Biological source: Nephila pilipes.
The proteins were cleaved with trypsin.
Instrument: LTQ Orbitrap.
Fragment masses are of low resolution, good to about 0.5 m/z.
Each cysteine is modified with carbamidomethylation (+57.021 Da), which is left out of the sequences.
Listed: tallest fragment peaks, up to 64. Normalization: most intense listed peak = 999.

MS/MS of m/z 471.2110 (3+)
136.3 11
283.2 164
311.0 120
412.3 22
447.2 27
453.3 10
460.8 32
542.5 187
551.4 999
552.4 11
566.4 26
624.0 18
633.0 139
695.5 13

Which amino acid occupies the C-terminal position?
It is lysine (K).

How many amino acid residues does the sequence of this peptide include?
Residues: 11.

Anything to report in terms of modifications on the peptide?
No reportable modification.

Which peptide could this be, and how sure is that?
FYYDKETGTCK
Reliability: near certain

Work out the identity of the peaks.
immonium Y (136.3); a2 (283.2); b2 (311.0); y7²⁺ (412.3); y4-H2O (447.2); y8-H2O²⁺ (460.8); y9-H2O²⁺ (542.5); y9²⁺ (551.4); y5 (566.4); y10²⁺ (633.0); y6 (695.5)

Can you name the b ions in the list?
b2.

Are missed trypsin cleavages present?
Yes, 1; the enzyme did not cut after K5.

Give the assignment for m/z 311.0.
m/z 311.0 is due to b2, that is, the first 2 residues (FY), charge 1+.

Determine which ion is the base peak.
m/z 551.4 is due to y9²⁺, that is, the last 9 residues (YDKETGTCK), charge 2+.